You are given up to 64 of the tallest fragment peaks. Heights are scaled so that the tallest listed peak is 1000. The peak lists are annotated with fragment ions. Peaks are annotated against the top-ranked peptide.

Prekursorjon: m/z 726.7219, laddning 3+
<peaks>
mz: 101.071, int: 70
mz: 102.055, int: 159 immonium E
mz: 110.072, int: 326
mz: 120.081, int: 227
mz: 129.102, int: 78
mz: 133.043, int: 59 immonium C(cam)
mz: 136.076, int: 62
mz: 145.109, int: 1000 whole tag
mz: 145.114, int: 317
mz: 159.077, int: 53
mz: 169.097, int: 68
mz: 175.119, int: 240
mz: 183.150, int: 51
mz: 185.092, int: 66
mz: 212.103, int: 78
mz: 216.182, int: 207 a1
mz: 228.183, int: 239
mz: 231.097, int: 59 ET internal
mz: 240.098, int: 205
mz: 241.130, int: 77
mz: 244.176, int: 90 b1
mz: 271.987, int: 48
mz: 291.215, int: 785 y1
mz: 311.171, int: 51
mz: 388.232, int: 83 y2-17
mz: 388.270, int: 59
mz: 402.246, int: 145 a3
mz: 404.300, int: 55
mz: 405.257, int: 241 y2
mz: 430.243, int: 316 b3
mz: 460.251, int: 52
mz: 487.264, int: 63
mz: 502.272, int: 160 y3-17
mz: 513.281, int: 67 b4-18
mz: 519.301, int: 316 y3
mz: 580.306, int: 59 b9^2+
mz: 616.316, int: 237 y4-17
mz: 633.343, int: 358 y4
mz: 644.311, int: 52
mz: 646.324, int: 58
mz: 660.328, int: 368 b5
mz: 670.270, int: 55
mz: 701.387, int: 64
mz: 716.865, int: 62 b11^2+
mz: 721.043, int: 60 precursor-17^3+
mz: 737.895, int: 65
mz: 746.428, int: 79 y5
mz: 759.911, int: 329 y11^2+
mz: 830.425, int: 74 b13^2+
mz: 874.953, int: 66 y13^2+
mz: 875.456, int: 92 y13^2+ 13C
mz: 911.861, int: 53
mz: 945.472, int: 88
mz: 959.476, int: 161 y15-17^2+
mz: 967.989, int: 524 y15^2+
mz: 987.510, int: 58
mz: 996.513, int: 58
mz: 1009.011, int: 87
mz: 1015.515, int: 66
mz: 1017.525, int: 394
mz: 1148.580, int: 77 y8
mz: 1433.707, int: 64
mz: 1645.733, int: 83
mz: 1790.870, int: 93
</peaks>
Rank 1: [+144.1021]-VGETETRLEC[+57.0215]LLNNNK[+144.1021]
Assignment confidence: 0.99
PTMs: an iTRAQ 4-plex tag on the N-terminus, carbamidomethylation on C10 and an iTRAQ 4-plex tag on K16
Molecular formula: C85[13C]6H156N26[15N]2O31S
Theoretical neutral mass: 2177.1354 Da
Mass error: +3.9 ppm
Backbone bonds with an ion: 10 of 15
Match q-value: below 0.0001
Protein match: DDB1- and CUL4-associated factor 7 (Dcaf7, P61963)
Position in protein: 100-115
Taxon: Mus musculus

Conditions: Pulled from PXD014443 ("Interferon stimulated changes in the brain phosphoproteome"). Organism of origin: Mus musculus. Urea/thiourea lysis, reduction/alkylation, trypsin digestion, 4-plex iTRAQ labelling, phosphopeptide enrichment into single, multi and non-phosphorylated pools, offline HILIC fractionation (10 fractions), DDA on Q Exactive Plus. Sample conditions: material: primary astrocytes; extract: singly phosphorylated peptides; fraction: 2. Enzymatic digestion was performed using trypsin.